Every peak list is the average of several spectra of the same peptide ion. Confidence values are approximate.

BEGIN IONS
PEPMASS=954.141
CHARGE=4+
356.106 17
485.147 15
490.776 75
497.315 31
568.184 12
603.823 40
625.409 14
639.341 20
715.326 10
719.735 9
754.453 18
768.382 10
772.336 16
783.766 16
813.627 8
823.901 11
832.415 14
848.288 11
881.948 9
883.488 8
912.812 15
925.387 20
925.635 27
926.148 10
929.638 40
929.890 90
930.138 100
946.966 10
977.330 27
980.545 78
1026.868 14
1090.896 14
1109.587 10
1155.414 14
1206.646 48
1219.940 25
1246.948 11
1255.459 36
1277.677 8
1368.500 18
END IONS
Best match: S[+79.9663]DEET[+79.9663]EQVEEEAQEEEVQEEAPEPEEKPRPK
Est. probability: 90%
Modified residues: phosphorylation on S1 and phosphorylation on T5 | Chemical formula: C150H235N39O73P2 | Calculated mass: 3812.5351 Da
Peak identities: y4 at 497.315 | y5 at 625.409 | y6 at 754.453 | y7 at 883.488 | y8 at 980.545 | y8++ at 490.776 | y9 at 1109.587 | y10 at 1206.646 | y10++ at 603.823 | y11 at 1277.677 | y11++ at 639.341 | y13++ at 768.382 | y14++ at 832.415 | y15++ at 881.948 | y14-NH3++ at 823.901 | p-H3PO4++++ at 929.638 | p-H3PO4++++ isotope at 929.890 | p-H3PO4++++ 2nd isotope at 930.138

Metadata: This one is from Mus musculus. MS2 fragmentation method: HCD.